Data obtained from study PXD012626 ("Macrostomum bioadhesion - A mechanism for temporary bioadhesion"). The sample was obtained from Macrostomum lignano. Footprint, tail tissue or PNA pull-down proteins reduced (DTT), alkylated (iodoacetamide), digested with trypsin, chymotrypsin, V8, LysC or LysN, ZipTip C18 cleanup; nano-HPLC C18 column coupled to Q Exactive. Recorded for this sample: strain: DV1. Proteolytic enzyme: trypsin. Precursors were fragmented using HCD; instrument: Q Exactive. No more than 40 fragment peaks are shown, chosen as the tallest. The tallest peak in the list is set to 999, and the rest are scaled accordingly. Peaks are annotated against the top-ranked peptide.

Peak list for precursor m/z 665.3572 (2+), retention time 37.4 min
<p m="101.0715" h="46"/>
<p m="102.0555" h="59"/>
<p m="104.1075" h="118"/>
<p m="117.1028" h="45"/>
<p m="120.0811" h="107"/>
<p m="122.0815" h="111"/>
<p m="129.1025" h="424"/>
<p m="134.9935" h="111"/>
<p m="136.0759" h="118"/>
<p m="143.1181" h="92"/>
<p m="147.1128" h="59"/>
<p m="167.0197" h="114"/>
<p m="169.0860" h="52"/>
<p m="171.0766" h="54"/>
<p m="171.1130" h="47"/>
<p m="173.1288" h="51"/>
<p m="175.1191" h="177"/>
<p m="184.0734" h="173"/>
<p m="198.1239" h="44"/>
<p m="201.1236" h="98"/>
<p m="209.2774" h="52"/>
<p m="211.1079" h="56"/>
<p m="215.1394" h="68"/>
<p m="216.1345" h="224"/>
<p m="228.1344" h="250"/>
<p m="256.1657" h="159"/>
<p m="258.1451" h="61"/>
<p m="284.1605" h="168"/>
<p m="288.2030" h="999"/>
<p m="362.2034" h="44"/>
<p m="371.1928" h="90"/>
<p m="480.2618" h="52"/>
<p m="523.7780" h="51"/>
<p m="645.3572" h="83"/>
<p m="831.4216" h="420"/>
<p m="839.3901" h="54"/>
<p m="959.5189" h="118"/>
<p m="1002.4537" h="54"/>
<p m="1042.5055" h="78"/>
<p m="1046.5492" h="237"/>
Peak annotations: 175.12 (y1) | 288.20 (y2) | 645.36 (y5) | 831.42 (y7) | 959.52 (y8) | 480.26 (y8++) | 1046.55 (y9) | 523.78 (y9++) | 171.08 (b2) | 284.16 (b3) | 371.19 (b4) | 1042.51 (b10) | 256.17 (a3) | 143.12 (internal-GL-CO) | 171.11 (internal-GL) | 173.13 (internal-LS-CO) | 198.12 (internal-SK-H2O) | 201.12 (internal-LS) | 216.13 (internal-SK) | 258.15 (internal-GLS) | 102.06 (immonium E)
Proposed sequence: [Acetyl]-AGLSKGEIEDIR
How sure: 99%
Modified residues: acetylation on the N-terminus; Error: +4.7 ppm; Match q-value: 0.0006; Precursor neutral mass: 1328.700 Da